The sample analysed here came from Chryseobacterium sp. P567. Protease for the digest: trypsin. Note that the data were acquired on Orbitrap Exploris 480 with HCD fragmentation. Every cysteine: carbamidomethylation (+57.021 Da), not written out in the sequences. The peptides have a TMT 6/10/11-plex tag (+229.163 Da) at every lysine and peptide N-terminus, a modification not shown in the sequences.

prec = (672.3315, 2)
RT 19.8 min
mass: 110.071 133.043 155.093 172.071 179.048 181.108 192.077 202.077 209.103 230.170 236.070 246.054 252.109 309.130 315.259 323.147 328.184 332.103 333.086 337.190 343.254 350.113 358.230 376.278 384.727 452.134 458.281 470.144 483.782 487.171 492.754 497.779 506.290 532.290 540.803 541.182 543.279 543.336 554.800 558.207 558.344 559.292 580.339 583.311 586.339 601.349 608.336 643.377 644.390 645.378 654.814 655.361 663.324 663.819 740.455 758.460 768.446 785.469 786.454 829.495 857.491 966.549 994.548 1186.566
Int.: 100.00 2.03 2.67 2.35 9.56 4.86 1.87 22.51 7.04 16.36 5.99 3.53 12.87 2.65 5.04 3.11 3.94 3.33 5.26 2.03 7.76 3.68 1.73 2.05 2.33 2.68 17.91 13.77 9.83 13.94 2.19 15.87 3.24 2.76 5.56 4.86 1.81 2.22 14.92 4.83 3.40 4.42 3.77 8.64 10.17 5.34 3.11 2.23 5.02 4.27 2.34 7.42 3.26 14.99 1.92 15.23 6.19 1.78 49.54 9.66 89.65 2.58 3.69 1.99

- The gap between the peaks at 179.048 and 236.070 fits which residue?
  Measured gap 57.022 versus residue mass 57.021: a match to glycine (G).

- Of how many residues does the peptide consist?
  Residues: 10.

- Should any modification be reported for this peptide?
  None to report.

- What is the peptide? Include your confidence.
  IDQSLAHNGC (99%)

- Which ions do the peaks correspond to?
  - 110.071: H immonium
- 133.043: C(cam) immonium
- 172.071: int NG
- 179.048: y1
- 181.108: int AH-CO
- 209.103: int AH
- 230.170: tag ion
- 236.070: y2
- 252.109: int HN
- 309.130: int HNG
- 315.259: a1
- 323.147: int AHN
- 332.103: y3-H2O
- 333.086: y3-NH3
- 343.254: b1
- 350.113: y3
- 458.281: b2
- 470.144: y4-NH3
- 487.171: y4
- 497.779: b7²⁺
- 541.182: y5-NH3
- 554.800: b8²⁺
- 558.207: y5
- 558.344: a3
- 583.311: b9²⁺
- 586.339: b3
- 655.361: b4-H2O
- 663.324: p-H2O²⁺
- 663.819: p-NH3²⁺
- 758.460: a5
- 768.446: b5-H2O
- 786.454: b5
- 829.495: a6
- 857.491: b6
- 994.548: b7

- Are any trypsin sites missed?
  Missed sites: 0.

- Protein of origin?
  Riboflavin synthase (EG352_12815, A0A1Z3W549, Chryseobacterium indologenes), residues 36 to 45 (other genes whose proteins hold it: 5).

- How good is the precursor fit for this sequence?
  The deviation from the calculated m/z of 672.3324 is -1.3 ppm.